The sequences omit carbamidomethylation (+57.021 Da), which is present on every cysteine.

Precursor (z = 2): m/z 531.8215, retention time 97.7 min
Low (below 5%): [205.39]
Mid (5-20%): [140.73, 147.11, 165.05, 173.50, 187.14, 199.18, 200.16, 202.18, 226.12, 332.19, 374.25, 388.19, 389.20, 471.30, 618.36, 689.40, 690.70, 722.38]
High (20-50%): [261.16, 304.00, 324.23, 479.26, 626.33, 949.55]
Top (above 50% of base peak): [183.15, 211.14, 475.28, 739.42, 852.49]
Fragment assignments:
| m/z | ion |
|---|---|
| 147.11 | y1 |
| 183.15 | a2 |
| 211.14 | b2 |
| 261.16 | y2 |
| 324.23 | b3 |
| 332.19 | y3 |
| 471.30 | PLLF internal |
| 475.28 | y8²⁺ |
| 479.26 | y4 |
| 618.36 | PLLFF internal |
| 626.33 | y5 |
| 689.40 | PLLFFA internal |
| 739.42 | y6 |
| 852.49 | y7 |
| 949.55 | y8 |
Candidate sequences: {"IPLLFFANK": "99%"}
Molecular formula: C54H83N11O11
Monoisotopic mass: 1061.6274 Da
Precursor mass error: +1.0 ppm
Intensity explained: 83%
Backbone bonds with an ion: 8 of 8
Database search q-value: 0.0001
Organism: Danio rerio
Precursor neutral mass: 1061.628 Da

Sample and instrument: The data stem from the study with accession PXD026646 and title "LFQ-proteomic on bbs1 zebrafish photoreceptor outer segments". Organism: Danio rerio. Sample conditions: material: photoreceptor outer segments (retina); genotype: bbs1 knockout; time: adult, 5 months; extract: sucrose gradient enriched outer segments. Digest: trypsin. The measurements used Q Exactive HF as the mass spectrometer and HCD for fragmentation.